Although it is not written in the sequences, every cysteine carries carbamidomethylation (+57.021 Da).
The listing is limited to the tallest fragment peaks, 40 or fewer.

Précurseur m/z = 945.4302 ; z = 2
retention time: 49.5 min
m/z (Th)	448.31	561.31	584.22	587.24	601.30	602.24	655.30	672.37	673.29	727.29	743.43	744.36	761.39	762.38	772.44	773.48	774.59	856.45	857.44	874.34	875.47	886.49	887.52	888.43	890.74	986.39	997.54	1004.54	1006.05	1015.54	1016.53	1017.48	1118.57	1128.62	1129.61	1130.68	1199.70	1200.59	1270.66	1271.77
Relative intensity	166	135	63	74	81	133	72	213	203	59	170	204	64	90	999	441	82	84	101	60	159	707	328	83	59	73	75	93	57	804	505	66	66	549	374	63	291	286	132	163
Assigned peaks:
448.31  y3 +CLR
561.31  y4 +L
772.44  y6 +PN
886.49  y7 +N
1015.54  y8 +E
1128.62  y9 +I
1199.70  y10 +A
1270.66  y11 +A
762.38  b8
875.47  b9 +I
1004.54  b10 +E
1118.57  b11 +N
997.54  y8-18
602.24  b6-18
744.36  b8-18
857.44  b9-18
986.39  b10-18
773.48  y6 13C
887.52  y7 13C
1016.53  y8 13C
1129.61  y9 13C
Best candidate: ESCGGQ[+0.9840]AAIENPNLCLR
Confidence: low, 45%
Lower-ranked matches: ESCGGQAAIEN[+0.9840]PNLCLR, very low, 25%
Precursor neutral mass: 1888.846 Da

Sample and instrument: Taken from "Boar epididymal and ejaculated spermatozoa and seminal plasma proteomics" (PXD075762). The sample under study is from Sus scrofa domesticus. The sample: strain: Pietrain; material: epididymal spermatozoa; health: mature fertile; fraction: gel band 15; extract: SDS extraction, SDS-PAGE in-gel tryptic digest. Proteins were proteolysed with trypsin. The instrument in this experiment was LTQ Orbitrap Velos; ions were fragmented by CID. MS2 resolution: low (0.5 m/z tolerance).